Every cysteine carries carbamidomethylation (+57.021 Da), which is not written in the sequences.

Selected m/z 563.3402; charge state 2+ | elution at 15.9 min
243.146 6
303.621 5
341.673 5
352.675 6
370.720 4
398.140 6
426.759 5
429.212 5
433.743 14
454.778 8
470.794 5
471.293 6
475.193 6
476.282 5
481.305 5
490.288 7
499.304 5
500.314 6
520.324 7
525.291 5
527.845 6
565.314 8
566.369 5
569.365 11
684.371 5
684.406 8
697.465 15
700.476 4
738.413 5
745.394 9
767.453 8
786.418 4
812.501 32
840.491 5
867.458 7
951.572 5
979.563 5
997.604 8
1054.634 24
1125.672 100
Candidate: AGGKDLRPALK
Confidence: almost certain, 99%
Modifications: none; Elemental formula: C49H88N16O14; Matched intensity: 60%; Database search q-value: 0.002; Protein: DNA-directed RNA polymerase subunit beta' (rpoC, P0A8T8); Location: 1069-1079; Protein's organism: Escherichia coli; Measured neutral mass: 1124.666 Da; Peptide ends: one end was not made by the enzyme
Fragment ions: 697.465 [y6]; 812.501 [y7]; 470.794 [y8^2]; 997.604 [y9]; 499.304 [y9^2]; 1054.634 [y10]; 429.212 [b5]; 433.743 [b9^2]; 979.563 [b10]; 490.288 [b10^2]; 951.572 [a10]; 1125.672 [precursor]; 243.146 [GGK internal]; 471.293 [y8^2 M+1]

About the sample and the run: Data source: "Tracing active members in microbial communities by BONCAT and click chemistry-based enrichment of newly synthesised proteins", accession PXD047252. The study covers Saccharomyces cerevisiae and Escherichia coli str. K-12 substr. W3110. Sample conditions: extract: newly synthesised protein eluate (amino acid-blocked streptavidin beads). Protein cleavage by trypsin. Acquisition instrument: Bruker Daltonics timsTOF series.